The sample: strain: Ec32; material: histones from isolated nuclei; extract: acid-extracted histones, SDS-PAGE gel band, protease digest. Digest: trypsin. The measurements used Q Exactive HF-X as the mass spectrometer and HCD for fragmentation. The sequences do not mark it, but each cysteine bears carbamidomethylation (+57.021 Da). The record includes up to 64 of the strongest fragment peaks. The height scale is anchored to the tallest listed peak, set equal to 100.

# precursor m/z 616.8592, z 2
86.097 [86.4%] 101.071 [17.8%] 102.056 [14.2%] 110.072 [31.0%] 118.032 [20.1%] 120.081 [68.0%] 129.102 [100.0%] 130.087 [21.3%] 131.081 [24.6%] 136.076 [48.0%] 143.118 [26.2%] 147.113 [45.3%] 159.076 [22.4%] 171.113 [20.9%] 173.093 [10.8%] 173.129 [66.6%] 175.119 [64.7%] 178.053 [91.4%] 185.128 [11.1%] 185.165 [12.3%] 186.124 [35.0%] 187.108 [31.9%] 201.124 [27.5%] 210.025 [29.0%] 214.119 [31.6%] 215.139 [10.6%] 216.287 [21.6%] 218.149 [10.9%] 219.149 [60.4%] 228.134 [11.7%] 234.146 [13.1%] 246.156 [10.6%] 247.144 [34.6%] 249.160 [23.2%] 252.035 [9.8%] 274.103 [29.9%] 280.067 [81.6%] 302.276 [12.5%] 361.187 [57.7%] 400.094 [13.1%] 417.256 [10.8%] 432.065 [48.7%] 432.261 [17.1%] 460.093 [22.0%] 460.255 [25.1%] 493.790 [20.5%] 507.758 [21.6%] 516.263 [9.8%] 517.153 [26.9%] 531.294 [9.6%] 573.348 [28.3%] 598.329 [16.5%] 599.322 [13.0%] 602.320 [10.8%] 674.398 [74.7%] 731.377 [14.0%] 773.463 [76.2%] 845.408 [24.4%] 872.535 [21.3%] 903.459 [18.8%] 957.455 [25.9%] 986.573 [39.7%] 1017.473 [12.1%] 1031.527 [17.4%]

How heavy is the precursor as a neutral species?
The neutral mass is 1231.704 Da, from (m/z − 1.00728) × 2.

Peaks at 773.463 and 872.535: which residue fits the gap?
For a gap of 99.072, the match is valine (V), with residue mass 99.068.

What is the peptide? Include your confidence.
FVNVVTGVGGKR
Match confidence: very high

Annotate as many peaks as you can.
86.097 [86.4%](n/a) 101.071 [17.8%](n/a) 102.056 [14.2%](n/a) 110.072 [31.0%](n/a) 118.032 [20.1%](n/a) 120.081 [68.0%](imm. F) 129.102 [100.0%](n/a) 130.087 [21.3%](n/a) 131.081 [24.6%](n/a) 136.076 [48.0%](n/a) 143.118 [26.2%](n/a) 147.113 [45.3%](n/a) 159.076 [22.4%](n/a) 171.113 [20.9%](n/a) 173.093 [10.8%](n/a) 173.129 [66.6%](n/a) 175.119 [64.7%](y1) 178.053 [91.4%](n/a) 185.128 [11.1%](n/a) 185.165 [12.3%](n/a) 186.124 [35.0%](n/a) 187.108 [31.9%](n/a) 201.124 [27.5%](n/a) 210.025 [29.0%](n/a) 214.119 [31.6%](int(GVG)) 215.139 [10.6%](n/a) 216.287 [21.6%](n/a) 218.149 [10.9%](n/a) 219.149 [60.4%](a2) 228.134 [11.7%](n/a) 234.146 [13.1%](n/a) 246.156 [10.6%](n/a) 247.144 [34.6%](b2) 249.160 [23.2%](n/a) 252.035 [9.8%](n/a) 274.103 [29.9%](n/a) 280.067 [81.6%](n/a) 302.276 [12.5%](n/a) 361.187 [57.7%](b3) 400.094 [13.1%](n/a) 417.256 [10.8%](y4) 432.065 [48.7%](n/a) 432.261 [17.1%](a4) 460.093 [22.0%](n/a) 460.255 [25.1%](b4) 493.790 [20.5%](y10++) 507.758 [21.6%](n/a) 516.263 [9.8%](n/a) 517.153 [26.9%](n/a) 531.294 [9.6%](n/a) 573.348 [28.3%](y6) 598.329 [16.5%](n/a) 599.322 [13.0%](n/a) 602.320 [10.8%](n/a) 674.398 [74.7%](y7) 731.377 [14.0%](n/a) 773.463 [76.2%](y8) 845.408 [24.4%](n/a) 872.535 [21.3%](y9) 903.459 [18.8%](n/a) 957.455 [25.9%](n/a) 986.573 [39.7%](y10) 1017.473 [12.1%](n/a) 1031.527 [17.4%](n/a)